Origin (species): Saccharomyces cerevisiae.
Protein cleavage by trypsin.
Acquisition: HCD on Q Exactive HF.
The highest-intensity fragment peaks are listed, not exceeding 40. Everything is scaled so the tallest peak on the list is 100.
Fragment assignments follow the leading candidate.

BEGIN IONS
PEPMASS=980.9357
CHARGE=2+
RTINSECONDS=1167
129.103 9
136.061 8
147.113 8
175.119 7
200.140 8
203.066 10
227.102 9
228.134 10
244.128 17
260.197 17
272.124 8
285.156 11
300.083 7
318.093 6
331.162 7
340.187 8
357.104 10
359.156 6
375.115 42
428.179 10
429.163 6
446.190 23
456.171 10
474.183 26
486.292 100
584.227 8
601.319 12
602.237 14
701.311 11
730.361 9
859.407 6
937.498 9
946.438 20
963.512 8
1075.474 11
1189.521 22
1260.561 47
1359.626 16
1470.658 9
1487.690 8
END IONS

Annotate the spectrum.
147.113 y1 +K; 260.197 y2 +L; 486.292 y4 +PE; 601.319 y5 +D; 730.361 y6 +E; 859.407 y7 +E; 946.438 y8 +S; 1075.474 y9 +E; 1189.521 y10 +N; 1260.561 y11 +A; 1359.626 y12 +V; 1487.690 y13 +Q; 203.066 b2 +DS; 318.093 b3 +D; 375.115 b4 +G; 474.183 b5 +V; 602.237 b6 +Q; 701.311 b7 +V; 129.103 y1-H2O; 1470.658 y13-NH3; 300.083 b3-H2O; 357.104 b4-H2O; 456.171 b5-H2O; 584.227 b6-H2O; 446.190 a5; 200.140 internal VQ-CO; 227.102 internal PE; 228.134 internal VQ; 272.124 internal DGV; 285.156 internal GVQ; 340.187 internal PEL; 359.156 internal SDGV

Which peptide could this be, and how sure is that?
  DSDGVQVANESEEDPELK 0.99

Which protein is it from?
Peroxisomal membrane protein import receptor PEX19 (PEX19, Q07418), residues 52 to 69.

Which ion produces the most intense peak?
m/z 486.292, ion y4, the last 4 residues (PELK), charge 1+.